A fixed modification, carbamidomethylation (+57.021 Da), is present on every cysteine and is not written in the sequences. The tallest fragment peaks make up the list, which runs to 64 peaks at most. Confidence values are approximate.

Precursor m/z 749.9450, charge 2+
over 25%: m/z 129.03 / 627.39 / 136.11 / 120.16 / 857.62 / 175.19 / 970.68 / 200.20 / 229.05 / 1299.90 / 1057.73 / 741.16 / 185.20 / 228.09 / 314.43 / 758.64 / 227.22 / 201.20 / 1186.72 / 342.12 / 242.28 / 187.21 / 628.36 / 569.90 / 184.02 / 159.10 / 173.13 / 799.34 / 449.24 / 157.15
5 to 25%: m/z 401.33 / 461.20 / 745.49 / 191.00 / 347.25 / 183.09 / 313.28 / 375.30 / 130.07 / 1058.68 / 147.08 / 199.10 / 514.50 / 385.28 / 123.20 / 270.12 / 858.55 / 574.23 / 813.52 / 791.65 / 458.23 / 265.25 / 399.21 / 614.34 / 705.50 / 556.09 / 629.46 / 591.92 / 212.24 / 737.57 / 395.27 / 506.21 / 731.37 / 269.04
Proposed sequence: AKLESLVEDLILR
Est. probability: 99%
Other possibilities: none close
Theoretical neutral mass: 1497.8766 Da
Error: -0.8 ppm
Backbone bonds with an ion: 10 of 12
From protein: Chaperone protein DnaK (dnaK, O32464)
Neutral mass: 1497.875 Da
Order taken from the database: A1-K2
Marked peaks: 157.15: y1-H2O+, 175.19: y1+, 200.20: b2+, 313.28: b3+, 401.33: y3+, 514.50: y4+, 629.46: y5+, 741.16: precursor-H2O++, 758.64: y6+, 857.62: y7+, 858.55: y7+ M+1, 970.68: y8+, 1057.73: y9+, 1058.68: y9+ M+1, 1186.72: y10+, 1299.90: y11+

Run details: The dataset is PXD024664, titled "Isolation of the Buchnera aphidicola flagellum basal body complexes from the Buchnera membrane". Taxonomy: Buchnera aphidicola str. APS (Acyrthosiphon pisum). Conditions of this sample: strain: APS (symbiont of Acyrthosiphon pisum); material: Buchnera cells isolated from pea aphids; host: Acyrthosiphon pisum line LSR1, 4th instar. The protease here was trypsin. These spectra were measured on Orbitrap Fusion. Expect fragment mass errors of up to 0.5 m/z.